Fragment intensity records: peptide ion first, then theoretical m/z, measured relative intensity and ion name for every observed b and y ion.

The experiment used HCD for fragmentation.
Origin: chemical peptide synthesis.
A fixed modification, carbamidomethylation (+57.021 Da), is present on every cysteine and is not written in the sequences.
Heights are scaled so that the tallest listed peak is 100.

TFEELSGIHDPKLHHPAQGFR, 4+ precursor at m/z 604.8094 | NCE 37
175.119 [23] [y1+]
249.123 [19] [b2+]
338.182 [10] [y6++]
406.712 [6] [y7++]
531.783 [5] [y9++]
578.305 [11] [y5+]
644.357 [31] [y11++]
675.357 [100] [y6+]
770.400 [21] [y13++]
812.416 [19] [y7+]
855.453 [8] [y15++]
898.969 [6] [y16++]
949.475 [15] [y8+]
1062.559 [8] [y9+]
1287.707 [14] [y11+]

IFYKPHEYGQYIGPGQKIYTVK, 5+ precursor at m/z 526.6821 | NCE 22
147.113 [2] [y1+]
246.181 [1] [y2+]
261.160 [4] [b2+]
345.206 [5] [y9+++]
364.213 [7] [y10+++]
401.908 [2] [y11+++]
421.877 [1] [b10+++]
424.223 [1] [b3+]
456.262 [2] [y12+++]
468.779 [3] [y8++]
510.292 [1] [y4+]
513.926 [1] [b12+++]
517.306 [26] [y9++]
545.816 [100] [y10++]
568.282 [2] [b9++]
584.291 [2] [b15+++]
602.358 [16] [y11++]
615.324 [2] [y16+++]
626.977 [2] [b16+++]
632.311 [35] [b10++]
669.676 [1] [b17+++]
683.890 [5] [y12++]
713.843 [38] [b11++]
770.385 [1] [b12++]
798.896 [1] [b13++]

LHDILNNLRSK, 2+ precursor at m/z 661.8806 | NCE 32
147.113 [4] [y1+]
234.145 [2] [y2+]
251.150 [86] [b2+]
366.177 [50] [b3+]
390.246 [4] [y3+]
479.261 [17] [b4+]
503.330 [4] [y4+]
536.809 [5] [y9++]
545.312 [3] [b9++]
588.828 [2] [b10++]
592.345 [6] [b5+]
605.339 [72] [y10++]
617.373 [8] [y5+]
706.388 [2] [b6+]
731.416 [28] [y6+]
820.431 [1] [b7+]
844.500 [38] [y7+]
933.515 [1] [b8+]
957.584 [34] [y8+]
1072.611 [100] [y9+]
1089.616 [1] [b9+]
1209.670 [2] [y10+]

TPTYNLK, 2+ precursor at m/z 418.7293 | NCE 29
147.113 [11] [y1+]
199.108 [16] [b2+]
260.197 [7] [y2+]
300.155 [1] [b3+]
319.679 [1] [y5++]
368.205 [100] [y6++]
374.240 [13] [y3+]
463.219 [1] [b4+]
537.303 [27] [y4+]
577.262 [2] [b5+]
638.351 [61] [y5+]
690.346 [1] [b6+]
735.404 [20] [y6+]

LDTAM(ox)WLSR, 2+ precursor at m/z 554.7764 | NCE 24
175.119 [13] [y1+]
229.118 [75] [b2+]
262.151 [56] [y2+]
330.166 [25] [b3+]
354.679 [14] [y5++]
375.235 [28] [y3+]
390.197 [7] [y6++]
401.203 [9] [b4+]
440.721 [84] [y7++]
498.234 [12] [y8++]
548.238 [12] [b5+]
561.314 [61] [y4+]
708.350 [78] [y5+]
734.318 [11] [b6+]
779.387 [51] [y6+]
847.402 [10] [b7+]
880.435 [100] [y7+]
934.434 [2] [b8+]
995.461 [51] [y8+]

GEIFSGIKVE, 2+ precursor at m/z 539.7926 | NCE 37
148.060 [20] [y1+]
187.071 [100] [b2+]
247.129 [11] [y2+]
300.155 [37] [b3+]
375.224 [82] [y3+]
390.219 [1] [y7++]
447.224 [2] [b4+]
488.308 [8] [y4+]
545.329 [21] [y5+]
591.277 [3] [b6+]
632.361 [77] [y6+]
704.361 [1] [b7+]
779.430 [36] [y7+]
892.514 [5] [y8+]
931.525 [1] [b9+]

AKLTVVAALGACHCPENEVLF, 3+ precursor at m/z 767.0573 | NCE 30
166.086 [56] [y1+]
200.139 [28] [b2+]
279.170 [91] [y2+]
313.223 [17] [b3+]
378.239 [6] [y3+]
414.271 [14] [b4+]
513.340 [22] [b5+]
612.408 [20] [b6+]
683.445 [14] [b7+]
726.876 [16] [b14++]
754.482 [39] [b8+]
839.924 [31] [b16++]
847.420 [17] [y7+]
867.566 [21] [b9+]
896.945 [37] [b17++]
961.467 [100] [b18++]
1011.001 [18] [b19++]
1452.745 [9] [b14+]

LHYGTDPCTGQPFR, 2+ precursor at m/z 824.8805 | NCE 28
175.119 [4] [y1+]
251.150 [88] [b2+]
322.187 [1] [y2+]
414.214 [31] [b3+]
419.240 [10] [y3+]
471.235 [3] [b4+]
481.729 [2] [y8++]
547.299 [1] [y4+]
572.283 [3] [b5+]
604.320 [3] [y5+]
687.310 [23] [b6+]
699.809 [5] [y12++]
705.368 [3] [y6+]
768.338 [36] [y13++]
865.398 [2] [y7+]
944.393 [1] [b8+]
962.451 [100] [y8+]
1045.441 [1] [b9+]
1077.478 [9] [y9+]
1102.462 [1] [b10+]
1178.526 [6] [y10+]
1230.521 [4] [b11+]
1235.547 [38] [y11+]
1398.611 [70] [y12+]

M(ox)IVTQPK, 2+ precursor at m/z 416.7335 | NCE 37
147.113 [26] [y1+]
244.166 [100] [y2+]
261.127 [15] [b2+]
360.195 [7] [b3+]
473.272 [9] [y4+]
572.340 [13] [y5+]

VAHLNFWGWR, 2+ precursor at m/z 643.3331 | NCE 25
171.113 [2] [b2+]
175.119 [4] [y1+]
308.172 [34] [b3+]
361.198 [2] [y2+]
418.220 [6] [y3+]
421.256 [13] [b4+]
535.299 [5] [b5+]
558.280 [100] [y8++]
593.799 [21] [y9++]
604.299 [8] [y4+]
682.367 [4] [b6+]
751.367 [9] [y5+]
865.410 [34] [y6+]
868.446 [2] [b7+]
925.468 [1] [b8+]
978.494 [29] [y7+]
1111.547 [1] [b9+]
1115.553 [4] [y8+]
1186.590 [1] [y9+]

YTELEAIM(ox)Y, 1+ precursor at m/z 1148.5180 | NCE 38
182.081 [2] [y1+]
265.118 [100] [b2+]
329.117 [50] [y2+]
394.161 [45] [b3+]
442.201 [2] [y3+]
507.245 [14] [b4+]
636.288 [6] [b5+]
707.325 [4] [b6+]
820.409 [1] [b7+]

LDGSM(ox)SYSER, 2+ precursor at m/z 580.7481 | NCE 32
175.119 [21] [y1+]
229.118 [35] [b2+]
286.140 [11] [b3+]
304.162 [7] [y2+]
373.172 [4] [b4+]
391.194 [40] [y3+]
394.666 [12] [y6++]
438.182 [9] [y7++]
466.693 [5] [y8++]
520.207 [2] [b5+]
524.206 [8] [y9++]
554.257 [39] [y4+]
607.239 [1] [b6+]
641.289 [100] [y5+]
770.303 [3] [b7+]
788.324 [30] [y6+]
857.335 [2] [b8+]
875.356 [14] [y7+]
932.378 [53] [y8+]
1047.405 [53] [y9+]

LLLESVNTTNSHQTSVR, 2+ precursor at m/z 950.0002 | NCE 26
175.119 [33] [y1+]
227.175 [54] [b2+]
340.259 [18] [b3+]
361.219 [22] [y3+]
462.267 [40] [y4+]
469.302 [21] [b4+]
556.334 [13] [b5+]
590.326 [36] [y5+]
622.803 [7] [y11++]
655.403 [15] [b6+]
672.337 [13] [y12++]
715.853 [47] [y13++]
727.385 [28] [y6+]
769.445 [14] [b7+]
780.374 [48] [y14++]
814.417 [27] [y7+]
836.916 [67] [y15++]
870.493 [10] [b8+]
893.458 [14] [y16++]
928.460 [44] [y8+]
1029.507 [50] [y9+]
1130.555 [47] [y10+]
1244.598 [100] [y11+]
1309.675 [13] [b12+]
1343.666 [27] [y12+]
1430.698 [37] [y13+]
1437.733 [12] [b13+]
1559.741 [7] [y14+]

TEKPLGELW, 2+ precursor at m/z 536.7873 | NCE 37
205.097 [100] [y1+]
231.098 [12] [b2+]
318.181 [21] [y2+]
359.193 [4] [b3+]
378.200 [2] [b7++]
456.245 [2] [b4+]
569.329 [4] [b5+]
617.329 [1] [y5+]
626.351 [5] [b6+]
714.382 [4] [y6+]
755.393 [25] [b7+]
842.477 [12] [y7+]
868.477 [8] [b8+]
971.520 [1] [y8+]